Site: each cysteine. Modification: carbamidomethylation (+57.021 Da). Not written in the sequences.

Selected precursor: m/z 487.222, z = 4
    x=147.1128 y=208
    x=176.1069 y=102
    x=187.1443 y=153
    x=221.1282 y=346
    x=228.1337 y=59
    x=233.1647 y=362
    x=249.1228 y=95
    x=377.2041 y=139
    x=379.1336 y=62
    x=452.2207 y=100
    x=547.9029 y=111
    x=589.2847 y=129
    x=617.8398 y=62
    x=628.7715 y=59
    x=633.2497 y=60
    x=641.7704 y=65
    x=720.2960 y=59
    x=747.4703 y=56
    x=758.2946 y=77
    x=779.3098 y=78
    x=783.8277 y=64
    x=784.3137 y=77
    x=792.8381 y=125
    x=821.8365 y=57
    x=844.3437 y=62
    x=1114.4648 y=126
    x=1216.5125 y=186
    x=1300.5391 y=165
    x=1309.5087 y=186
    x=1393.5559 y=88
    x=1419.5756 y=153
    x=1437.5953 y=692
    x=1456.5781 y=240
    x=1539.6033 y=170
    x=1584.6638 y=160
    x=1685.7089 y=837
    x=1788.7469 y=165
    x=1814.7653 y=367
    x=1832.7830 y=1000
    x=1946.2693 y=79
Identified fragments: 1832.7830 = y15, 1685.7089 = y14, 1437.5953 = y12, 1814.7653 = y15-H2O, 233.1647 = a2, 221.1282 = internal FT-CO, 147.1128 = y1, 1300.5391 = y11, 1584.6638 = y13, 1419.5756 = y12-H2O, 377.2041 = y3, 589.2847 = y5, 792.8381 = y13^2, 249.1228 = internal FT, 784.3137 = y13-NH3^2, 641.7704 = y11-H2O^2, 783.8277 = y13-H2O^2
Candidate: LFTFHADICTLPDTEK + a calcium ion in place of two protons (+37.947 Da) (site open), probable, 90%
Species: Bos taurus
Precursor neutral mass: 1944.859 Da

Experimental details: Biological source: Arabidopsis thaliana. Recorded for this sample: strain: Col-0; material: root; treatment: biotin 150 µM, 1 h; extract: streptavidin pull-down of biotinylated proteins. Protease used: trypsin. MS instrument: Q Exactive HF. Processing: isotope clusters collapsed and converted to charge 1; other peaks left as measured.